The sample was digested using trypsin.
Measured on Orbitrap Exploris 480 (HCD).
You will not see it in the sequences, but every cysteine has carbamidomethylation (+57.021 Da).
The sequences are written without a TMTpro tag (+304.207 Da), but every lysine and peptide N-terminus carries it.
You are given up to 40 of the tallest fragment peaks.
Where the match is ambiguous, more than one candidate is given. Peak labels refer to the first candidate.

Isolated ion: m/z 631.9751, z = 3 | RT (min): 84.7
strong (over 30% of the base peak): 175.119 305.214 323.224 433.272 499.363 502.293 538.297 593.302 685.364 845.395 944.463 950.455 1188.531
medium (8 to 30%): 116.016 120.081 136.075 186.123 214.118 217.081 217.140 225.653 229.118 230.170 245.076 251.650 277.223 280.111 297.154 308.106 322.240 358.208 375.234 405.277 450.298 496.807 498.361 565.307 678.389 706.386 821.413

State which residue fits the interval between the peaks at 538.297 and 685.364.
A gap of 147.067 fits phenylalanine (F), residue mass 147.068.

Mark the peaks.
y(1) 175.119; y(3) 375.234; y(4) 538.297; y(5) 685.364; y(6) 845.395; y(7) 944.463; y(9) 1188.531; b(1) 433.272; b(2) 593.302; b(3) 706.386; b(4) 821.413; b(5) 950.455; y(3)-17 358.208; a(1) 405.277; a(2) 565.307; a(3) 678.389; internal-N(+0.98)E-28 217.081; internal-LN(+0.98) 229.118; internal-N(+0.98)E 245.076; internal-CF-28 280.111; internal-CF 308.106; Imm-F 120.081; Imm-Y 136.075; intact tag 305.214

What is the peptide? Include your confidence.
QCLN(+0.98)EVCFYSLR
Assignment confidence: 99%